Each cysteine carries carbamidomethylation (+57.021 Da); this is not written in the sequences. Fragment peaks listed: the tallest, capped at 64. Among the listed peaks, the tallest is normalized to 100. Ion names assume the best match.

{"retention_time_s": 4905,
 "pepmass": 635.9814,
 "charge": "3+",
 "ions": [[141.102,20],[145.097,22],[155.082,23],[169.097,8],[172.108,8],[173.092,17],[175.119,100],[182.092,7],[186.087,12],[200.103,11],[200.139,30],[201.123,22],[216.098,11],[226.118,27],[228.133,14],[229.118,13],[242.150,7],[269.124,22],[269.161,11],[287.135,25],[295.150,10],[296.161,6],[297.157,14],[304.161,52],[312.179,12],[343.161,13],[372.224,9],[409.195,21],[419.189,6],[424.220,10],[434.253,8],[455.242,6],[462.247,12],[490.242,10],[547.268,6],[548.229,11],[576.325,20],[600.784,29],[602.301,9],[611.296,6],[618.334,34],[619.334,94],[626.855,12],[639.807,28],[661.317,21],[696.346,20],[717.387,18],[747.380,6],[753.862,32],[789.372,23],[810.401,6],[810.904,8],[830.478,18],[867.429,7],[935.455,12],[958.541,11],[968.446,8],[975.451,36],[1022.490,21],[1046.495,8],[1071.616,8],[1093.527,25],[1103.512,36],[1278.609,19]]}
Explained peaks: 175.119 (y1); 304.161 (y2); 490.242 (y3); 747.380 (y5); 935.455 (y7); 1022.490 (y8); 1093.527 (y9); 547.268 (y9++); 611.296 (y10++); 1278.609 (y11); 639.807 (y11++); 696.346 (y12++); 753.862 (y13++); 810.401 (y14++); 867.429 (y15++); 173.092 (b2); 287.135 (b3); 155.082 (b2-H2O); 269.124 (b3-H2O); 145.097 (a2); 343.161 (int NID); 810.904 (y14++ isotope)
What it could be:
1. ATNIDIGQASSTKEWER (prob. 98%)
Formula: C80H128N24O30 | Matched intensity: 40% | Cleavages seen: 13 of 16 | Protein's organism: Leishmania tarentolae | Order not fixed by the main ion series: A1-T2, S11-T12, K13-E14

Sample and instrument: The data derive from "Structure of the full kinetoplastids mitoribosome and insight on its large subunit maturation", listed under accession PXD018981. The study's record names Leishmania tarentolae and Trypanosoma cruzi cruzi. The peptides come from proteins digested with trypsin. Fragmentation: HCD; instrument: Q Exactive.